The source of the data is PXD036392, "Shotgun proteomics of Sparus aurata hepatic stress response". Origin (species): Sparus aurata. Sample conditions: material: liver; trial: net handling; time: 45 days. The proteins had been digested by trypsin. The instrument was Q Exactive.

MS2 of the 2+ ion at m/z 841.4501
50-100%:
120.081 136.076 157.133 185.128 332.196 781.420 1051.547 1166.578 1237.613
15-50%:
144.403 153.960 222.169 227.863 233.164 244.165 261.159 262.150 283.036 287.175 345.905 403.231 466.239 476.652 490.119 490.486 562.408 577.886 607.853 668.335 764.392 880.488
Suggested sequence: AIFLADGNVLTTGFSR
ID confidence: 0.99
Modifications: none
Calculated mass: 1680.8835 Da
Bond coverage: 10 of 15
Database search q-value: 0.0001
From protein: Coronin (CORO1C, A0A671X2Y6)
Protein positions: 925-940
Species: Sparus aurata
Measured neutral mass: 1680.886 Da
Order taken from the database: A1-I2, G7-N8, G13-F14, S15-R16
Peak assignments: y2 = 262.150, y4 = 466.239, y6 = 668.335, y7 = 781.420, y8 = 880.488, y10 = 1051.547, y11 = 1166.578, y12 = 1237.613, b2 = 185.128, b3 = 332.196, y7-NH3 = 764.392, a2 = 157.133, int(IF-CO) = 233.164, int(IF) = 261.159, imm. F = 120.081